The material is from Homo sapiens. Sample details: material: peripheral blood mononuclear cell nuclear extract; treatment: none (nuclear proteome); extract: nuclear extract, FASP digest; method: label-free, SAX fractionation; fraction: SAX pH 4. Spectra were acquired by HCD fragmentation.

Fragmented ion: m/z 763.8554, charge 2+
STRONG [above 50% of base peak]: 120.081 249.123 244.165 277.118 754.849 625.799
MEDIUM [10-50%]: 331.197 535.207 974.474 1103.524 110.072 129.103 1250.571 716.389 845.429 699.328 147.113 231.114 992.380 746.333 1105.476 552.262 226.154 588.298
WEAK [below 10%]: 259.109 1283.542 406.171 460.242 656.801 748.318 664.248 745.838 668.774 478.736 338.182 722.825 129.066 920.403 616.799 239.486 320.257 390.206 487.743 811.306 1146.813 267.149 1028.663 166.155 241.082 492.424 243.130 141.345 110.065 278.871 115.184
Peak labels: 120.081 imm F | 249.123 a2 | 244.165 y2 | 277.118 b2 | 754.849 prec-H2O 2+ | 625.799 y10 2+ | 331.197 y3 | 974.474 y8 | 1103.524 y9 | 129.103 y1-H2O | 1250.571 y10 | 716.389 y6 | 845.429 y7 | 699.328 y11 2+ | 147.113 y1 | 552.262 y9 2+ | 226.154 y2-H2O | 588.298 y5 | 259.109 b2-H2O | 1283.542 b10 | 406.171 b3-H2O | 460.242 y4 | 478.736 y8-H2O 2+ | 616.799 y10-H2O 2+ | 487.743 y8 2+ | 811.306 b6
Potential peptides:
  EFFEEEKQESPK - confident, 99%
PTMs: none; Share of listed intensity explained: 76%; From protein: PHD finger protein 3 (PHF3, Q92576); Protein's organism: Homo sapiens; Stretches of unproven order: none